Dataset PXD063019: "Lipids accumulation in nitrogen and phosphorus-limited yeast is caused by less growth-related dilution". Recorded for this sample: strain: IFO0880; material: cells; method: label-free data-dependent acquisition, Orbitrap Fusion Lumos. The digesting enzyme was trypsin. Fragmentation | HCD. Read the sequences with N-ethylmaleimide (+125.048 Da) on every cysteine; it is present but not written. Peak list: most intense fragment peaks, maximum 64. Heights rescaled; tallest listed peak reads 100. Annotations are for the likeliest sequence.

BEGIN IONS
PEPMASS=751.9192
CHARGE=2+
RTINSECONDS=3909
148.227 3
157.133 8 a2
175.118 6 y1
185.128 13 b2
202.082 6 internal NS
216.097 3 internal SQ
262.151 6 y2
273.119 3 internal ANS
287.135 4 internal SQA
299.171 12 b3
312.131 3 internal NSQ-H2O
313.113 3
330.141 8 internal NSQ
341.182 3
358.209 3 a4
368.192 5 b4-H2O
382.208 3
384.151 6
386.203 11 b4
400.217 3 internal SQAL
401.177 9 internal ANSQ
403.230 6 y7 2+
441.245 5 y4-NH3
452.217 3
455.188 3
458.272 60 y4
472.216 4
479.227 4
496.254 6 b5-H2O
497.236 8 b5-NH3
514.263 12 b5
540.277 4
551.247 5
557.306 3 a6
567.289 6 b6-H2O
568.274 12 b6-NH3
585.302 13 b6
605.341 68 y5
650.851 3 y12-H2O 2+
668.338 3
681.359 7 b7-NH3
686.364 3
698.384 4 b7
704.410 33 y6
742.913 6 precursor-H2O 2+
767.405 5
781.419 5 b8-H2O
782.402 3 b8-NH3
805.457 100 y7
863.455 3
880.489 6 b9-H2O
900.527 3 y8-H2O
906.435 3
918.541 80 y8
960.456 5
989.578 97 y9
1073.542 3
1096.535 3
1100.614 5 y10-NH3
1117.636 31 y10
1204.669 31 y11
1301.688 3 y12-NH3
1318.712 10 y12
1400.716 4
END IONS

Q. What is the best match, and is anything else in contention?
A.
1. LANSQALTVFPVSR (99%)

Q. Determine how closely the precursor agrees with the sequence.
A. Theoretical m/z = 751.9199, thus error = -1.0 ppm.

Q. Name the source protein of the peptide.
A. FGENESH: predicted gene_9.358 protein (FGENESH: predicted gene_9.358, A0A0K3CPN4, Rhodotorula toruloides), residues 25 to 38; it is shared, with other genes numbering 2.

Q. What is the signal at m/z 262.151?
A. m/z 262.151, ion y2, the last 2 residues (SR), charge 1+.